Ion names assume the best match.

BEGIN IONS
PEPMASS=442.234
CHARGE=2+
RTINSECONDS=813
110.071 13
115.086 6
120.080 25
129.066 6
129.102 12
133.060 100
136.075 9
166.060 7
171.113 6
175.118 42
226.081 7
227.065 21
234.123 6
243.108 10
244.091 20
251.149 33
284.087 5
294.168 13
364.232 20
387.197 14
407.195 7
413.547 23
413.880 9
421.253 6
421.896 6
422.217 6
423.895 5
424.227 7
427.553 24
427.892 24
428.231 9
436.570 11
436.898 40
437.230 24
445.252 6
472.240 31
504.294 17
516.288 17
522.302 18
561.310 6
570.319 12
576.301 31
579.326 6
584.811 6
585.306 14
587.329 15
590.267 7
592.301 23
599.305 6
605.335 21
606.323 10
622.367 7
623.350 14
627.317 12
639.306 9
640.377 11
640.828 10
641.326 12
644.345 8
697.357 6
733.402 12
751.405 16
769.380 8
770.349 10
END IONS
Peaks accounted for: 133.060 -> y1 +N; 251.149 -> b2 +LH; 364.232 -> b3 +L; 421.253 -> b4 +G; 522.302 -> b5 +T; 623.350 -> b6 +T; 751.405 -> b7 +Q; 243.108 -> y2-18; 244.091 -> y2-17; 504.294 -> b5-18; 605.335 -> b6-18; 733.402 -> b7-18; 110.071 -> imm(H)
Top candidate: LHLGTTQN, probability 99%
Molecular formula: C37H62N12O13
Backbone bonds with an ion: 6 of 7
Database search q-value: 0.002
Peptide ends: one end was not made by the enzyme

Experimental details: The biological source of the sample is Homo sapiens. Experimental condition: material: colon biopsy tissue; clinical group: severe ulcerative colitis; treatment: none (no infliximab history). The peptides result from digestion with trypsin. Precursors were fragmented using HCD; instrument: Orbitrap Exploris 480.